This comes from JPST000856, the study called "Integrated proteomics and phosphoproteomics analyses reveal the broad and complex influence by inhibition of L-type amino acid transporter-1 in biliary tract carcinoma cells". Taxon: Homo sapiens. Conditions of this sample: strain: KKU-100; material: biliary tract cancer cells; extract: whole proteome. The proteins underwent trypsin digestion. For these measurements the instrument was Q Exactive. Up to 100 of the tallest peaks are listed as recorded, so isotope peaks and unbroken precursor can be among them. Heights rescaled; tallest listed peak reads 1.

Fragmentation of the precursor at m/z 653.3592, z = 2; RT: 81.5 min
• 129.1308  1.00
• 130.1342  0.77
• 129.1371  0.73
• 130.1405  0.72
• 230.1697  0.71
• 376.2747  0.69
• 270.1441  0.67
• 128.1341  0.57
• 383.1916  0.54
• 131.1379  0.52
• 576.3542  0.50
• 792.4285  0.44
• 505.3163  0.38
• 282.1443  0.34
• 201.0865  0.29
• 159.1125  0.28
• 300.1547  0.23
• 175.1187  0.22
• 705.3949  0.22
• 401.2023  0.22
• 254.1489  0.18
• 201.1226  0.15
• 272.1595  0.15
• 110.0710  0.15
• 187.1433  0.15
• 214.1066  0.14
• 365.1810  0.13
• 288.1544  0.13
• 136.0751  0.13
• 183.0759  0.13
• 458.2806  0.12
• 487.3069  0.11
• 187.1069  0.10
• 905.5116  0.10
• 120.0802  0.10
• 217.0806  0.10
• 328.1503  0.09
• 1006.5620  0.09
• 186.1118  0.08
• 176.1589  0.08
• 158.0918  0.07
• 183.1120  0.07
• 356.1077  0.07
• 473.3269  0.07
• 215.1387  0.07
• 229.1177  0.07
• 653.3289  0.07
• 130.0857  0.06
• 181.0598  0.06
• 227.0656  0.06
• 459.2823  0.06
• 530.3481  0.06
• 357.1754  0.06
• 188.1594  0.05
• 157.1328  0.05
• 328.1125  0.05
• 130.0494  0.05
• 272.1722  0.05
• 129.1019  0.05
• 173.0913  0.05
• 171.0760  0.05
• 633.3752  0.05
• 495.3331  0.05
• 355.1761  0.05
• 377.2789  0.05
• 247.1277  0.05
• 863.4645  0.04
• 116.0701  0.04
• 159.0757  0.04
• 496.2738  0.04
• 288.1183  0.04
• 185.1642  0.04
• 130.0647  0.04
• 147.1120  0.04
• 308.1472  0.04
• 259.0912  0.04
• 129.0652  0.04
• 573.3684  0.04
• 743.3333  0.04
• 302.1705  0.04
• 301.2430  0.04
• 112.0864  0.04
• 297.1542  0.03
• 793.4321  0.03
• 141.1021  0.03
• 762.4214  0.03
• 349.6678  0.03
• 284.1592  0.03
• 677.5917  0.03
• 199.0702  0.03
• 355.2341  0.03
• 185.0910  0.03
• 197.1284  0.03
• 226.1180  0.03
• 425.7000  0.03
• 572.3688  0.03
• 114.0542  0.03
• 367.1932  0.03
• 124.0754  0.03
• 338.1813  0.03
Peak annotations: 376.2747 y1 +K(tmt); 505.3163 y2 +E; 576.3542 y3 +A; 705.3949 y4 +E; 792.4285 y5 +S; 905.5116 y6 +L; 1006.5620 y7 +T; 114.0542 b1 +(ac)-A; 201.0865 b2 +S; 300.1547 b3 +V; 401.2023 b4 +T; 487.3069 y2-H2O; 183.0759 b2-H2O; 282.1443 b3-H2O; 383.1916 b4-H2O; 496.2738 b5-H2O; 173.0913 a2; 272.1595 a3; 159.1125 int SV-CO; 183.1120 int VT-H2O; 187.1069 int SV; 187.1433 int TL-CO; 197.1284 int TL-H2O; 199.0702 int SE-H2O; 201.1226 int VT; 215.1387 int TL; 217.0806 int SE; 270.1441 int SVT-H2O; 284.1592 int TLS-H2O; 288.1183 int SEA; 288.1544 int SVT; 302.1705 int TLS; 230.1697 intact tag; 128.1341 tag reporter; 129.1308 tag reporter; 129.1371 tag reporter; 130.1342 tag reporter; 130.1405 tag reporter; 131.1379 tag reporter; 377.2789 y1 13C; 793.4321 y5 13C
Proposed sequence: (ac)-ASVTLSEAEK(tmt)
Assignment confidence: very high
Mods: acetylation on the N-terminus and a TMT 6/10/11-plex tag on K10
Precursor mass error: +0.9 ppm
Cleavages seen: 9 of 9
From protein: Exosome complex component RRP42 (EXOSC7, Q15024)
Observed mass: 1304.704 Da